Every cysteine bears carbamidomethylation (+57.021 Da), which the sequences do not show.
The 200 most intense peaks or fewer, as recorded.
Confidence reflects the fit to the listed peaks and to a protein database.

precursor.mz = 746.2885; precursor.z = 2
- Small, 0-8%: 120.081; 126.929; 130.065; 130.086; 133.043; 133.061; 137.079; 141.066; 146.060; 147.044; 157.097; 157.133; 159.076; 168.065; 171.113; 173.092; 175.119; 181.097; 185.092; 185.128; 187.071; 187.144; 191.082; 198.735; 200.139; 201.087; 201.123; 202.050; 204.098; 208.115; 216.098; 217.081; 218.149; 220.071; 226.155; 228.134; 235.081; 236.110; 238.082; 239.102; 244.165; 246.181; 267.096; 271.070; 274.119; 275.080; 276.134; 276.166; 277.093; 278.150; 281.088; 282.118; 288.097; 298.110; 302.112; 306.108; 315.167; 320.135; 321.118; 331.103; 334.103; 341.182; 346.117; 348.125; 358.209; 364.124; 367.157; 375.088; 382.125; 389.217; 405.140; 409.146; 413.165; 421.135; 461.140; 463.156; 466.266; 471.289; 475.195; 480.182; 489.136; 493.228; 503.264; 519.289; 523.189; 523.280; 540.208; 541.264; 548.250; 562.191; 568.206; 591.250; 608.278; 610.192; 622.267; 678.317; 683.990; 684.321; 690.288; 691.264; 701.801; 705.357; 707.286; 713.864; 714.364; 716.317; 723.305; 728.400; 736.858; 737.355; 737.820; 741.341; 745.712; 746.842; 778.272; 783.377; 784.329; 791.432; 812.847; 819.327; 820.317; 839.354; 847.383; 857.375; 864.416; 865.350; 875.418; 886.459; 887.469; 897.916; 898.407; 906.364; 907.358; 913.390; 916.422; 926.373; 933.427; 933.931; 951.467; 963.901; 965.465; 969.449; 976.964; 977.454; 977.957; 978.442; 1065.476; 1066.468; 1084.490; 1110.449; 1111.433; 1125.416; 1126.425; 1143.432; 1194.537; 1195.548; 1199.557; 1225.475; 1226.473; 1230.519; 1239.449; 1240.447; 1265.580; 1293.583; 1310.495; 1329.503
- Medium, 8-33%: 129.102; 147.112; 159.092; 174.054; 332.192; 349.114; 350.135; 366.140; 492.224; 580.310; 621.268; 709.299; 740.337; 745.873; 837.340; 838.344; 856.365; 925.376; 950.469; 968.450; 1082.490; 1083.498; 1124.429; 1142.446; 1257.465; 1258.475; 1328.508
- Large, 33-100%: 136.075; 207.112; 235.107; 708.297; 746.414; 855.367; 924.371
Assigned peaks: 147.11 y1, 218.15 y2, 332.19 y3, 492.22 y4, 621.27 y5, 708.30 y6, 837.34 y7, 924.37 y8, 1142.45 y9, 1257.47 y10, 1328.51 y11, 235.11 b2, 350.14 b3, 568.21 b4, 129.10 y1-H2O, 130.09 y1-NH3, 200.14 y2-H2O, 201.12 y2-NH3, 315.17 y3-NH3, 475.20 y4-NH3, 690.29 y6-H2O, 691.26 y6-NH3, 819.33 y7-H2O, 820.32 y7-NH3, 906.36 y8-H2O, 1124.43 y9-H2O, 1125.42 y9-NH3, 1239.45 y10-H2O, 1310.50 y11-H2O, 207.11 a2, 540.21 a4, 159.08 int. AD-CO, 187.07 int. AD, 217.08 int. SE, 275.08 int. CN, 288.10 int. W[+31.9898]S-H2O, 306.11 int. W[+31.9898]S, 334.10 int. DW[+31.9898], 346.12 int. CNA, 405.14 int. ADW[+31.9898], 421.14 int. DW[+31.9898]S, 133.04 imm(C(cam)), 136.08 imm(Y), 159.09 imm(W), 137.08 imm(Y) isotope, 208.12 a2 isotope, 236.11 b2 isotope, 493.23 y4 isotope, 622.27 y5 isotope, 709.30 y6 isotope, 838.34 y7 isotope, 839.35 y7 2nd isotope, 925.38 y8 isotope, 926.37 y8 2nd isotope, 1126.43 y9-NH3 isotope, 1240.45 y10-H2O isotope, 1258.48 y10 isotope, 1329.50 y11 isotope
Hits:
1. YADW[+31.9898]SESECNAK, probability 0.90
PTMs: dioxidation on W4
Precursor error: +0.3 ppm
Measured neutral mass: 1490.562 Da
Order taken from the database: none

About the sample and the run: Peptides were generated by digestion with trypsin. Precursor fragmentation: HCD.